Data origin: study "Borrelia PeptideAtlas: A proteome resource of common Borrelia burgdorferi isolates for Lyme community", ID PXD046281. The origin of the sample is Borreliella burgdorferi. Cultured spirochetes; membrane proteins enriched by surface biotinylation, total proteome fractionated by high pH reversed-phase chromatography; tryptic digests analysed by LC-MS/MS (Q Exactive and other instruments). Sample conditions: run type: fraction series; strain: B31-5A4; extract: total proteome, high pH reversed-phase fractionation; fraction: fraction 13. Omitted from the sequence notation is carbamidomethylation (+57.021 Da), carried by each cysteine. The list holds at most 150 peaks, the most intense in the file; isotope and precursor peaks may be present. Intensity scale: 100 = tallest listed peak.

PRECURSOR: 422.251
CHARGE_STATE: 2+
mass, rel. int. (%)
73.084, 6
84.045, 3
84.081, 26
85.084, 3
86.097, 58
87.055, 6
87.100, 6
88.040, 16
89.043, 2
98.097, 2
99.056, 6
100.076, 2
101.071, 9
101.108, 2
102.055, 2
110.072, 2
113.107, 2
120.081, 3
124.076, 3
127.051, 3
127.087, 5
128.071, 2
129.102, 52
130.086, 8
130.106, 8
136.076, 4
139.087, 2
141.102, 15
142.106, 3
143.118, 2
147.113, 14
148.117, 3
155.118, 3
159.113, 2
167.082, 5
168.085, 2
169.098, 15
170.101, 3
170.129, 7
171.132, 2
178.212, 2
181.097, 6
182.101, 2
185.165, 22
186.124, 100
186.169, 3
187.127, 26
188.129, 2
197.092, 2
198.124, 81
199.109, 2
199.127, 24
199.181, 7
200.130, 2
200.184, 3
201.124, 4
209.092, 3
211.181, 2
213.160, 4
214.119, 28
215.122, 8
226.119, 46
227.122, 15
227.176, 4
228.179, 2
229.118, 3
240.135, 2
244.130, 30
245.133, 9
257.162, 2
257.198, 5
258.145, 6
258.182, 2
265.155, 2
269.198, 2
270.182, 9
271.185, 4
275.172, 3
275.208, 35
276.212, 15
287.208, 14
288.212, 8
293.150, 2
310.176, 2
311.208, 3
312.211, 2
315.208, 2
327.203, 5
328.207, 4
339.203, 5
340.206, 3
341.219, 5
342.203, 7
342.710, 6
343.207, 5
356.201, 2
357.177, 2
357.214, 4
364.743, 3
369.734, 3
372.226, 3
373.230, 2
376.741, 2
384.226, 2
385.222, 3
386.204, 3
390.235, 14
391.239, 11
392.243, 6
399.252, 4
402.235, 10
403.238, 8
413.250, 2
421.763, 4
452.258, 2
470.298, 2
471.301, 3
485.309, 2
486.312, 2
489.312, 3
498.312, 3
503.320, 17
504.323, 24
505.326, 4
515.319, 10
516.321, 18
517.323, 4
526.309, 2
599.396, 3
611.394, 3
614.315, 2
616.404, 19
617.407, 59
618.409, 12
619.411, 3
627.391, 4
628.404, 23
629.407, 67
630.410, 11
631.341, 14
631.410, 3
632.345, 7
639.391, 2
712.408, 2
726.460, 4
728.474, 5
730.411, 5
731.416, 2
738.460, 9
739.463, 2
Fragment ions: 147.113 = y1 +K, 275.208 = y2 +K, 390.235 = y3 +D, 728.474 = y6 +KIP, 244.130 = b2 +N(deam)K, 357.214 = b3 +I, 129.102 = y1-H2O, 130.086 = y1-NH3, 257.198 = y2-H2O, 258.182 = y2-NH3, 372.226 = y3-H2O, 226.119 = b2-H2O, 339.203 = b3-H2O, 88.040 = a1, 413.250 = precursor-H2O++, 84.081 = K-NH3 immonium, 86.097 = L/I immonium, 101.108 = K immonium, 85.084 = K-NH3 immonium M+1, 87.100 = L/I immonium M+1, 89.043 = a1 M+1, 130.106 = y1-H2O M+1, 148.117 = y1 M+1, 227.122 = b2-H2O M+1, 245.133 = b2 M+1, 276.212 = y2 M+1
Call: N(deam)KIPDKK
Assignment confidence: almost certain, 99%
Runners-up: nothing close
Elemental formula: C37H66N10O12
Calculated monoisotopic mass: 842.4862 Da
Matched intensity: 29%
Stretches of unproven order: none